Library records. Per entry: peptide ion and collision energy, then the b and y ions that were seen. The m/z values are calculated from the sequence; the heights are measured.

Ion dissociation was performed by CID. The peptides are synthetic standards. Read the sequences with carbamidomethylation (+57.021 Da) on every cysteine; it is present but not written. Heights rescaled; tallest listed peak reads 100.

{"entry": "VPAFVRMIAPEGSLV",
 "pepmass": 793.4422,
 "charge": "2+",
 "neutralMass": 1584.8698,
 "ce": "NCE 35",
 "mzs": [415.23, 514.30, 601.32, 606.33, 634.84, 670.40, 672.36, 678.36, 734.90, 743.91, 785.44, 801.44, 914.53, 916.48, 985.57, 1072.58, 1082.62, 1171.65, 1211.66, 1268.68, 1318.72, 1355.71, 1389.76],
 "intensities": [2, 2, 75, 5, 5, 5, 40, 19, 29, 6, 2, 2, 50, 3, 100, 6, 1, 3, 4, 2, 2, 5, 2],
 "label": ["b4", "b5", "y6", "b11++", "b12++", "b6", "y7", "b13++", "b14++", "y14++", "y8", "b7", "b8", "y9", "b9", "y10", "b10", "y11", "b11", "b12", "y12", "b13", "y13"]}

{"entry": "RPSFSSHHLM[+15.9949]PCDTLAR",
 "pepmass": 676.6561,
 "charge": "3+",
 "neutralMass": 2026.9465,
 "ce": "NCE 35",
 "mzs": [244.63, 254.16, 341.19, 359.24, 416.70, 460.29, 468.73, 488.26, 490.22, 525.27, 546.76, 575.29, 598.79, 615.29, 647.31, 662.33, 727.34, 735.35, 770.85, 784.84, 799.38, 832.40, 835.36, 887.90, 891.91, 927.42, 936.44, 979.43, 1049.53, 1092.52, 1196.56],
 "intensities": [4, 2, 8, 2, 8, 41, 43, 14, 4, 51, 12, 10, 84, 43, 6, 14, 4, 6, 6, 33, 73, 100, 4, 2, 4, 12, 27, 31, 4, 20, 2],
 "label": ["b4++", "b2", "b3", "y3", "y7++", "y4", "b8++", "b4", "y8++", "b9++", "y9++", "b5", "b10++", "y10++", "b11++", "b6", "y12++", "y6", "y13++", "b13++", "b7", "y7", "b14++", "y15++", "b15++", "b16++", "b8", "y8", "b9", "y9", "b10"]}

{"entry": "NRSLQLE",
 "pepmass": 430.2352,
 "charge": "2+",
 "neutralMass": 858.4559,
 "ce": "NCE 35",
 "mzs": [148.06, 261.14, 271.15, 300.17, 356.71, 358.18, 373.21, 389.20, 471.27, 502.29, 589.32, 599.33, 712.41],
 "intensities": [37, 77, 17, 5, 44, 3, 4, 16, 22, 3, 19, 100, 93],
 "label": ["y1", "y2", "b2", "b5++", "b6++", "b3", "y6++", "y3", "b4", "y4", "y5", "b5", "b6"]}

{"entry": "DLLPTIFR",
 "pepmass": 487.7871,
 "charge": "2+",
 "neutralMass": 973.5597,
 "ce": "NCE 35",
 "mzs": [229.12, 317.19, 322.19, 342.20, 373.73, 633.37, 746.46],
 "intensities": [29, 8, 1, 40, 13, 100, 15],
 "label": ["b2", "y5++", "y2", "b3", "y6++", "y5", "y6"]}

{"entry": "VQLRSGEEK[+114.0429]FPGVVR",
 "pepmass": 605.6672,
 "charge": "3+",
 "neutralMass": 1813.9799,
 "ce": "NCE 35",
 "mzs": [175.12, 228.13, 249.16, 264.17, 274.19, 337.70, 341.22, 373.26, 385.71, 430.28, 450.23, 458.77, 497.32, 523.29, 527.33, 571.30, 584.35, 616.33, 641.37, 644.84, 659.84, 674.40, 693.36, 721.87, 737.89, 770.42, 771.41, 794.43, 820.94, 858.46, 899.46, 916.54, 1141.60, 1288.66],
 "intensities": [2, 6, 2, 8, 4, 6, 2, 4, 2, 8, 2, 11, 8, 6, 100, 35, 13, 3, 4, 67, 3, 31, 7, 7, 9, 13, 10, 44, 11, 6, 11, 6, 2, 2],
 "label": ["y1", "b2", "b4++", "y5++", "y2", "y6++", "b3", "y3", "b7++", "y4", "b8++", "y7++", "b4", "y8++", "y5", "b9++", "b5", "y10++", "b6", "b10++", "y11++", "y6", "b11++", "b12++", "y12++", "b7", "b13++", "y13++", "b14++", "y14++", "b8", "y7", "b9", "b10"]}

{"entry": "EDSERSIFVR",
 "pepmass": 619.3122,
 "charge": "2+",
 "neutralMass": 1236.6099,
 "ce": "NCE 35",
 "mzs": [175.12, 274.19, 389.24, 409.19, 421.26, 453.76, 482.72, 497.28, 532.26, 534.34, 554.79, 621.37, 704.28, 777.47, 817.37, 964.44, 993.55, 1063.51],
 "intensities": [1, 2, 11, 4, 5, 3, 3, 100, 2, 3, 16, 2, 2, 2, 2, 3, 4, 8],
 "label": ["y1", "y2", "y6++", "b7++", "y3", "y7++", "b8++", "y8++", "b9++", "y4", "y9++", "y5", "b6", "y6", "b7", "b8", "y8", "b9"]}

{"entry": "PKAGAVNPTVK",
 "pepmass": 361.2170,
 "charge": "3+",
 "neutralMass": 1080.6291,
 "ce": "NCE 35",
 "mzs": [147.11, 213.13, 222.64, 226.15, 246.18, 262.66, 279.67, 297.19, 319.68, 329.20, 347.23, 354.21, 393.23, 418.73, 425.25, 428.75, 444.28, 468.27, 492.80, 524.32, 558.32, 638.36, 657.39],
 "intensities": [4, 2, 29, 11, 3, 28, 14, 51, 29, 8, 8, 1, 2, 5, 9, 4, 100, 5, 7, 17, 34, 8, 1],
 "label": ["y1", "b5++", "y4++", "b2", "y2", "b6++", "y5++", "b3", "b7++", "y6++", "y3", "b4", "y8++", "b9++", "b5", "y9++", "y4", "b10++", "y10++", "b6", "y5", "b7", "y6"]}

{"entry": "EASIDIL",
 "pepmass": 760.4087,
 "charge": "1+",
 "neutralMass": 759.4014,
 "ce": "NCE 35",
 "mzs": [288.12, 401.20, 473.30, 516.23, 560.33, 629.31],
 "intensities": [1, 8, 3, 30, 8, 100],
 "label": ["b3", "b4", "y4", "b5", "y5", "b6"]}

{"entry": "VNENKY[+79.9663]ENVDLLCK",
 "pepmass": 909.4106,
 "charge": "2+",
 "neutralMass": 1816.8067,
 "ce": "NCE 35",
 "mzs": [307.14, 343.16, 420.23, 457.20, 479.19, 533.31, 536.21, 585.30, 585.74, 643.26, 648.34, 681.31, 699.80, 738.33, 747.41, 756.34, 828.33, 836.36, 859.88, 861.45, 957.37, 990.49, 1071.41, 1170.48, 1233.52, 1285.51, 1361.62, 1398.59, 1475.66, 1511.68, 1604.70, 1671.71],
 "intensities": [11, 2, 9, 6, 1, 25, 1, 7, 7, 7, 32, 5, 4, 20, 6, 4, 12, 4, 100, 26, 7, 9, 7, 13, 20, 23, 5, 11, 3, 8, 3, 2],
 "label": ["y2", "b3", "y3", "b4", "b7++", "y4", "b8++", "b5", "b9++", "b10++", "y5", "y10++", "b11++", "y11++", "y6", "b12++", "b6", "b13++", "y13++", "y7", "b7", "y8", "b8", "b9", "y9", "b10", "y10", "b11", "y11", "b12", "y12", "b13"]}

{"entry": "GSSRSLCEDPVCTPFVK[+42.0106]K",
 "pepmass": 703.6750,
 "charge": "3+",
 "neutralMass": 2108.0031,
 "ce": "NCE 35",
 "mzs": [282.18, 317.22, 330.71, 374.67, 381.23, 388.19, 416.29, 439.20, 461.25, 475.23, 496.71, 510.78, 545.24, 559.31, 563.36, 588.31, 594.77, 616.82, 660.41, 674.78, 681.34, 725.31, 748.34, 761.46, 773.83, 817.90, 847.37, 861.42, 877.38, 896.90, 921.49, 939.47, 981.96, 982.98, 992.41, 1020.55, 1026.50, 1089.46, 1117.61, 1188.53, 1232.63, 1348.56, 1449.61],
 "intensities": [2, 12, 5, 3, 5, 2, 6, 4, 21, 1, 18, 2, 17, 100, 6, 13, 96, 15, 78, 51, 12, 44, 7, 43, 4, 2, 9, 4, 13, 30, 95, 2, 49, 4, 60, 9, 1, 4, 17, 21, 5, 2, 1],
 "label": ["y4++", "y2", "y5++", "b7++", "y6++", "b4", "y3", "b8++", "y7++", "b5", "b9++", "y8++", "b10++", "y9++", "y4", "b6", "b11++", "y10++", "y5", "b12++", "y11++", "b13++", "b7", "y6", "b14++", "y13++", "b15++", "y14++", "b8", "b16++", "y7", "y15++", "b17++", "y16++", "b9", "y8", "y17++", "b10", "y9", "b11", "y10", "b12", "b13"]}

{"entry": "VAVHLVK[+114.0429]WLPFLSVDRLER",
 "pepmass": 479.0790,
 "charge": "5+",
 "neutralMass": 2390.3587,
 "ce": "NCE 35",
 "mzs": [171.11, 287.85, 344.69, 378.88, 394.22, 411.23, 419.92, 431.27, 437.74, 448.93, 494.28, 506.64, 520.32, 524.31, 567.82, 580.85, 591.67, 616.34, 619.39, 629.38, 702.91],
 "intensities": [1, 1, 1, 23, 4, 66, 4, 3, 40, 2, 43, 4, 3, 3, 23, 9, 3, 100, 6, 1, 9],
 "label": ["b2", "b7+++", "y5++", "y9+++", "y6++", "y10+++", "b10+++", "b7++", "y7++", "y11+++", "y8++", "b12+++", "b5", "b8++", "y9++", "b9++", "y13+++", "y10++", "b6", "b10++", "b11++"]}

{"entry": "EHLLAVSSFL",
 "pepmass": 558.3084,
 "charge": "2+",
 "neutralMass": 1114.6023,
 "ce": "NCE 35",
 "mzs": [279.17, 332.19, 366.20, 380.19, 419.23, 453.23, 493.28, 552.30, 564.31, 623.34, 663.38, 736.42, 750.41, 837.45, 984.51],
 "intensities": [30, 13, 6, 1, 1, 79, 30, 2, 2, 4, 100, 1, 7, 14, 11],
 "label": ["y2", "b6++", "y3", "b3", "b8++", "y4", "b4", "y5", "b5", "y6", "b6", "y7", "b7", "b8", "b9"]}

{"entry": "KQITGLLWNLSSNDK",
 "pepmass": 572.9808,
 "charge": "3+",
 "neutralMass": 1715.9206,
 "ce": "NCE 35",
 "mzs": [262.14, 321.20, 332.17, 370.24, 376.18, 377.74, 389.19, 463.21, 471.29, 482.23, 528.31, 538.77, 550.25, 584.35, 623.82, 627.86, 641.40, 663.33, 671.38, 674.35, 728.40, 754.48, 777.37, 785.91, 794.92, 940.56, 963.45, 1054.60],
 "intensities": [4, 2, 5, 6, 9, 11, 10, 29, 55, 34, 69, 13, 100, 63, 2, 31, 31, 45, 9, 4, 10, 54, 42, 14, 3, 10, 13, 8],
 "label": ["y2", "b6++", "y6++", "b3", "y3", "b7++", "y7++", "y4", "b4", "y8++", "b5", "y9++", "y5", "b10++", "y11++", "b11++", "b6", "y6", "b12++", "y12++", "b13++", "b7", "y7", "b14++", "y14++", "b8", "y8", "b9"]}

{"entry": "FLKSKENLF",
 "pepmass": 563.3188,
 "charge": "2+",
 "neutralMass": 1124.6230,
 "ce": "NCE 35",
 "mzs": [166.09, 261.16, 279.17, 389.25, 393.21, 424.24, 433.24, 476.29, 480.78, 489.78, 522.26, 604.38, 650.35, 733.42, 737.38, 847.47, 865.48, 960.55, 978.56],
 "intensities": [4, 31, 7, 8, 4, 27, 83, 9, 100, 49, 4, 8, 11, 9, 89, 18, 95, 10, 3],
 "label": ["y1", "b2", "y2", "b3", "y3", "b7++", "y7++", "b4", "b8++", "y8++", "y4", "b5", "y5", "b6", "y6", "b7", "y7", "b8", "y8"]}